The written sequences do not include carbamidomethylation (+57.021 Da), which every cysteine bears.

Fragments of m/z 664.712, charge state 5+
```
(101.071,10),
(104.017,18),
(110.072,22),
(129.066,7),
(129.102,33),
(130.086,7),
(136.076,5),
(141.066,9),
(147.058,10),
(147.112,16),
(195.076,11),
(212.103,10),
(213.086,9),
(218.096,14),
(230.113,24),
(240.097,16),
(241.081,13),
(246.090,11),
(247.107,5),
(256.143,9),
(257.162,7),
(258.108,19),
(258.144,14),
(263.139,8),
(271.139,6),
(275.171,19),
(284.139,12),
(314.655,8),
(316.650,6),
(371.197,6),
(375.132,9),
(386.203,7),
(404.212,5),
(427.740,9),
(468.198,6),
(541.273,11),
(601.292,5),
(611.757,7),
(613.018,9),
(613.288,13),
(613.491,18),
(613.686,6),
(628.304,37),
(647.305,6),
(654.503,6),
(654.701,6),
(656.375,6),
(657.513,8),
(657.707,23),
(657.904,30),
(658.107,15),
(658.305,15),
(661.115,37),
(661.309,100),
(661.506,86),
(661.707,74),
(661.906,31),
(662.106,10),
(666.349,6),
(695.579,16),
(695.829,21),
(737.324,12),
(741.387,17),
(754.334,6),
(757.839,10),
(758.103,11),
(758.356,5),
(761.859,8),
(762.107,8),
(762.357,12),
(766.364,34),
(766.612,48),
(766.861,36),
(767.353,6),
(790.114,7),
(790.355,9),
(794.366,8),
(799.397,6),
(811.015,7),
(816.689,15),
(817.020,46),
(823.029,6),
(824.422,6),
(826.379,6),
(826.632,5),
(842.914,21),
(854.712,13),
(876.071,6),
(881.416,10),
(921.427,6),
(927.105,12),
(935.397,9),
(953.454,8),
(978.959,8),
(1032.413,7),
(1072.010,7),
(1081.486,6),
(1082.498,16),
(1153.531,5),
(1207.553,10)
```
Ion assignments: 147.112 -> y1 +K; 275.171 -> y2 +Q; 404.212 -> y3 +E; 541.273 -> y4 +H; 271.139 -> y4(2+); 628.304 -> y5 +S; 314.655 -> y5(2+); 741.387 -> y6 +L; 371.197 -> y6(2+); 427.740 -> y7(2+) +L; 799.397 -> y13(2+); 842.914 -> y14(2+) +S; 1072.010 -> y19(2+); 881.416 -> y24(3+); 613.288 -> y27(5+) +PWH; 258.108 -> b2 +QE; 754.334 -> b14(2+); 129.102 -> y1-H2O; 130.086 -> y1-NH3; 257.162 -> y2-H2O; 258.144 -> y2-NH3; 386.203 -> y3-H2O; 240.097 -> b2-H2O; 241.081 -> b2-NH3; 1032.413 -> b9-NH3; 101.071 -> a1; 230.113 -> a2; 661.115 -> prec-H2O(5+); 661.309 -> prec-NH3(5+); 110.072 -> immonium H; 613.491 -> y27(5+)+i; 613.686 -> y27(5+)+2i; 661.506 -> prec-NH3(5+)+i; 661.707 -> prec-NH3(5+)+2i; 661.906 -> prec-NH3(5+)+3i
Hits:
  QEPWHGENAKGESGQSTNREQDLLSHEQK (99%)
PTMs: none; Formula: C137H211N45O52; Calculated monoisotopic mass: 3318.5250 Da; Share of listed intensity explained: 49%; Bond coverage: 13 of 28; Taxon: Homo sapiens

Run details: The biological material was derived from Homo sapiens. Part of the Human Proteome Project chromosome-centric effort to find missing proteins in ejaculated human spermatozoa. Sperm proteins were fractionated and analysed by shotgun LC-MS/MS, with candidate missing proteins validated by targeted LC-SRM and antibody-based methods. The sample: material: ejaculated spermatozoa. Cleaved with trypsin. Fragmentation = HCD.